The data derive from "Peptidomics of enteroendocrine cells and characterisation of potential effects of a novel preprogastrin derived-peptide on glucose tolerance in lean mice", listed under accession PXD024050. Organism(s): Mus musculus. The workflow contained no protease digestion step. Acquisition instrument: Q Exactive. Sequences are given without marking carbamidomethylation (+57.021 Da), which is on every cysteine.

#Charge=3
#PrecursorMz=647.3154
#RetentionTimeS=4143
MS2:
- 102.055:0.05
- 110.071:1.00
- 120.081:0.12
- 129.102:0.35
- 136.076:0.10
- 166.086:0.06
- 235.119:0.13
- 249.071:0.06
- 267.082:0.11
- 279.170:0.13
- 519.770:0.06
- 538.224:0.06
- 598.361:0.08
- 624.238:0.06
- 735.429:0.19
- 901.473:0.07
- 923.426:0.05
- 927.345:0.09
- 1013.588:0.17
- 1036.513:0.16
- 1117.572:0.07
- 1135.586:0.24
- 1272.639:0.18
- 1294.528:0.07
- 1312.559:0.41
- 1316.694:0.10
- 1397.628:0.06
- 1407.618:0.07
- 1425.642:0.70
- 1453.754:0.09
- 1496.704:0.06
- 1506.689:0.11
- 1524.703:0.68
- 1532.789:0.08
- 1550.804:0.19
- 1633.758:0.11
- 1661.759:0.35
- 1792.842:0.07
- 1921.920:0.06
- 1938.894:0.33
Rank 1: [-17.0265]-QYDPHTSDGRTAIVHLF
Est. probability: 99%
PTMs: cyclisation to pyroglutamate on the N-terminus; Molecular formula: C87H126N24O27; Monoisotopic mass: 1938.9224 Da; Error: +1.0 ppm; Share of listed intensity explained: 67%; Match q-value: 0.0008
What each peak is: 110.071 -> immonium H, 120.081 -> immonium F, 136.076 -> immonium Y, 166.086 -> y1+, 235.119 -> int PH, 279.170 -> y2+, 538.224 -> int PHTSD, 624.238 -> b5+, 927.345 -> b8+, 1013.588 -> y9+, 1312.559 -> b12+, 1316.694 -> y12+, 1407.618 -> b13-H2O+, 1425.642 -> b13+, 1453.754 -> y13+, 1496.704 -> a14+, 1506.689 -> b14-H2O+, 1524.703 -> b14+, 1532.789 -> y14-H2O+, 1550.804 -> y14+, 1661.759 -> b15+